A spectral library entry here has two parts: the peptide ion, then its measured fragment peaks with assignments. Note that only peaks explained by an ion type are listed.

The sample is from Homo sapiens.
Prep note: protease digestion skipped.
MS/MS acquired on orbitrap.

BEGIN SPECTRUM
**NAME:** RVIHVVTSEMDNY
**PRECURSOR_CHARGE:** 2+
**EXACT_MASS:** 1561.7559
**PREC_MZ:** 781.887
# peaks
110.071 [4] <H immonium>, 136.076 [64] <Y immonium>, 171.077 [4] <int TS-H2O>, 182.082 [11] <y1>, 189.087 [5] <int TS>, 217.083 [9] <int SE>, 230.078 [13] <int DN>, 247.075 [6] <int MD>,
256.177 [6] <b2>, 279.099 [12] <y2-NH3>, 296.125 [16] <y2>, 300.120 [7] <int TSE-H2O>, 318.130 [9] <int TSE>, 341.266 [8] <a3>, 348.122 [15] <int SEM>, 352.732 [6] <b6++>,
358.106 [6] <int EMD-H2O>, 361.119 [5] <int MDN>, 369.261 [25] <b3>, 376.116 [5] <int EMD>, 394.250 [7] <b7-H2O++>, 403.256 [5] <b7++>, 449.171 [5] <int TSEM>, 463.150 [4] <int SEMD>,
506.322 [37] <b4>, 577.396 [27] <a5>, 605.391 [69] <b5>, 676.462 [25] <a6>, 704.457 [100] <b6>, 777.510 [5] <a7>, 787.496 [14] <b7-H2O>, 805.504 [27] <b7>,
874.525 [7] <b8-H2O>, 892.539 [13] <b8>, 1003.568 [30] <b9-H2O>, 1021.577 [77] <b9>, 1124.622 [7] <a10>, 1152.619 [21] <b10>, 1267.649 [66] <b11>
END SPECTRUM
Confidence: very strong, 99%

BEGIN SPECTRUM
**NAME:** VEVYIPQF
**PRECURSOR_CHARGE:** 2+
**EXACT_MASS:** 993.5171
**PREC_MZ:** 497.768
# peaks
70.063 [71] <P immonium>, 101.071 [22] <Q immonium>, 102.055 [8] <E immonium>, 120.081 [66] <F immonium>, 136.076 [22] <Y immonium>, 166.087 [62] <y1>, 198.125 [12] <int PQ-CO>, 201.124 [52] <a2>,
211.143 [2] <int IP>, 226.119 [100] <int PQ>, 229.119 [88] <b2>, 235.145 [11] <int VY-CO>, 249.160 [8] <int YI-CO>, 263.140 [24] <int VY>, 276.135 [13] <y2-H2O>, 277.119 [13] <y2-NH3>,
277.154 [7] <int YI>, 294.144 [9] <y2>, 328.187 [76] <b3>, 374.172 [55] <y3-NH3>, 376.224 [11] <int VYI>, 391.199 [59] <y3>, 392.183 [28] <int EVY>, 463.255 [21] <a4>,
487.259 [4] <y4-NH3>, 491.249 [34] <b4>, 504.284 [2] <y4>, 505.268 [27] <int EVYI>, 576.341 [9] <a5>, 604.332 [12] <b5>
END SPECTRUM
Confidence: very strong, 99%

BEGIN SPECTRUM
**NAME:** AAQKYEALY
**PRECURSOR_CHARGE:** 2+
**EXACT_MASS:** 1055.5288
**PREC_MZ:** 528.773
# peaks
84.045 [4] <E-H2O immonium>, 84.081 [19] <K-NH3 immonium>, 86.097 [100] <L/I immonium>, 101.071 [14] <Q immonium>, 102.055 [2] <E immonium>, 115.087 [14] <a2>, 136.076 [75] <Y immonium>, 143.082 [14] <b2>,
157.134 [5] <int AL-CO>, 182.082 [89] <y1>, 185.129 [3] <int AL>, 257.160 [2] <int QK>, 271.140 [5] <b3>, 293.112 [1] <int YE>, 295.166 [10] <y2>, 328.199 [2] <int AQK>,
364.151 [7] <int YEA>, 399.237 [3] <b4>, 477.235 [6] <y4-H2O>, 492.244 [7] <int KYEA>, 544.283 [2] <b5-H2O>, 562.296 [3] <b5>, 691.350 [11] <b6>, 734.386 [3] <a7>,
744.364 [5] <b7-H2O>, 745.351 [2] <b7-NH3>, 762.380 [48] <b7>, 786.411 [3] <y6>, 858.435 [2] <b8-NH3>, 875.455 [11] <b8>, 897.437 [2] <y7-NH3>
END SPECTRUM
Confidence: very strong, 99%

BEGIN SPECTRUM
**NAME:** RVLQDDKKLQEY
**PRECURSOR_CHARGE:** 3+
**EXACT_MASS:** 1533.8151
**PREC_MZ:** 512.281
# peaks
120.081 [10] <b2-NH3++>, 136.076 [100] <Y immonium>, 182.082 [79] <y1>, 242.151 [5] <int LQ>, 256.177 [17] <b2>, 293.113 [46] <y2-H2O>, 341.267 [6] <a3>, 369.261 [40] <b3>,
497.324 [17] <b4>, 539.822 [10] <b9-H2O++>, 595.324 [11] <b5-NH3>, 612.350 [67] <b5>, 680.364 [7] <y5>, 710.353 [10] <b6-NH3>, 727.373 [53] <b6>, 808.461 [7] <y6>,
838.447 [5] <b7-NH3>, 855.472 [18] <b7>, 923.486 [14] <y7>, 965.554 [9] <b8-H2O>, 983.560 [12] <b8>, 1096.646 [10] <b9>, 1207.683 [21] <b10-NH3>, 1224.706 [13] <b10>,
1353.758 [13] <b11>
END SPECTRUM
Confidence: very strong, 99%

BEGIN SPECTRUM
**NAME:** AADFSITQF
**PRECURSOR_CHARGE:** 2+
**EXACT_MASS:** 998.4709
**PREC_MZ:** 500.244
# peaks
74.061 [17] <T immonium>, 84.045 [15] <Q-NH3 immonium>, 86.097 [27] <L/I immonium>, 101.071 [20] <Q immonium>, 115.087 [29] <a2>, 120.081 [100] <F immonium>, 143.082 [27] <b2>, 166.087 [56] <y1>,
173.129 [4] <int SI-CO>, 187.072 [3] <int AD>, 201.124 [5] <int SI>, 215.139 [3] <int IT>, 230.114 [29] <a3>, 235.109 [8] <int FS>, 258.109 [22] <b3>, 263.103 [3] <int DF>,
276.135 [17] <y2-H2O>, 277.118 [26] <y2-NH3>, 294.145 [5] <y2>, 332.124 [11] <int DFS-H2O>, 334.141 [8] <int ADF>, 350.135 [5] <int DFS>, 377.183 [6] <y3-H2O>, 378.165 [10] <y3-NH3>,
395.193 [4] <y3>, 405.177 [2] <b4>, 464.216 [2] <a5>, 474.198 [7] <b5-H2O>, 492.211 [9] <b5>, 587.283 [3] <b6-H2O>, 605.292 [2] <b6>
END SPECTRUM
Confidence: very strong, 99%

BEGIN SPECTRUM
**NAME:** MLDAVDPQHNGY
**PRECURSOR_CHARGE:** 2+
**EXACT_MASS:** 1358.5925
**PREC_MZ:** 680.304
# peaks
101.070 [3] <Q immonium>, 104.053 [30] <M immonium>, 110.071 [13] <H immonium>, 136.075 [28] <Y immonium>, 143.118 [4] <int AV-CO>, 171.113 [3] <int AV>, 182.081 [12] <y1>, 187.071 [10] <int DA>,
217.137 [100] <a2>, 226.120 [4] <int PQ>, 229.118 [5] <int LD>, 245.131 [22] <b2>, 252.109 [6] <int HN>, 286.139 [11] <int DAV>, 300.155 [9] <int LDA>, 360.159 [50] <b3>,
363.176 [8] <int PQH>, 399.224 [3] <int LDAV>, 401.167 [4] <int DAVD>, 403.201 [3] <a4>, 431.196 [17] <b4>, 473.178 [8] <y4-NH3>, 477.221 [8] <int PQHN>, 490.203 [41] <y4>,
534.237 [4] <int PQHNG>, 601.239 [3] <y5-NH3>, 698.286 [18] <y6-NH3>, 715.315 [90] <y6>, 812.323 [3] <y7-H2O>, 813.316 [6] <y7-NH3>, 830.334 [22] <y7>, 929.406 [10] <y8>,
1000.449 [18] <y9>, 1098.458 [12] <y10-NH3>, 1115.472 [26] <y10>
END SPECTRUM
Confidence: very strong, 99%